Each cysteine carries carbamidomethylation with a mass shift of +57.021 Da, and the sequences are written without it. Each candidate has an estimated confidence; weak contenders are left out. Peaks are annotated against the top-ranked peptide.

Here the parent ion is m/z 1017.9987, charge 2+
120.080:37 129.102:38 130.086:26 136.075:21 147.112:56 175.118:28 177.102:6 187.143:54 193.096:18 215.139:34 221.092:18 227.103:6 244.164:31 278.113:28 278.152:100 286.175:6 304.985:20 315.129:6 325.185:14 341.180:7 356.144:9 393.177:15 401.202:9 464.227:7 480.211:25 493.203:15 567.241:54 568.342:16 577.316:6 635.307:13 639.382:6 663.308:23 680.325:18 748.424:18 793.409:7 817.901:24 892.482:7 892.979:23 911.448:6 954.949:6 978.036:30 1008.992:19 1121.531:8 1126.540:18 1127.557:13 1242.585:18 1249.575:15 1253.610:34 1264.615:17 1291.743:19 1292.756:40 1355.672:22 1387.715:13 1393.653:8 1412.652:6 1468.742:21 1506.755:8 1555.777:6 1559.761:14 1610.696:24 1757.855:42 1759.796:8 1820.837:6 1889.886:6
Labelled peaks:
m/z 129.10: y1-H2O+
m/z 130.09: y1-NH3+
m/z 147.11: y1+
m/z 187.14: a2+
m/z 215.14: b2+
m/z 278.15: y2+
m/z 286.18: b3+
m/z 315.13: internal-ADQ
m/z 393.18: y3+
m/z 401.20: b4+
m/z 480.21: y4+
m/z 567.24: y5+
m/z 663.31: y6-NH3+
m/z 680.33: y6+
m/z 793.41: y7+
m/z 817.90: y14++
m/z 1008.99: prec-H2O++
m/z 1242.59: b11+
m/z 1264.62: y11+
m/z 1355.67: b12+
m/z 1393.65: y12+
m/z 1468.74: b13+
m/z 1506.76: y13+
m/z 1555.78: b14+
m/z 1757.86: b16+
Suggested sequence: TLADQLEGREELLSSDMK [99%]
Modified residues: none; Theoretical neutral mass: 2033.9939 Da; Precursor mass error: -5.4 ppm; Backbone bonds with an ion: 13 of 17; Taxon: Mus musculus

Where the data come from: Sample species: Mus musculus. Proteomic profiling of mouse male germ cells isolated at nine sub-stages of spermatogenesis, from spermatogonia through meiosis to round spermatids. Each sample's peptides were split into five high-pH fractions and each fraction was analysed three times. The sample: material: male germ cells; fraction: fraction 1. Proteins were cut into peptides with trypsin. Instrument used: Q Exactive HF. Fragmentation used: HCD.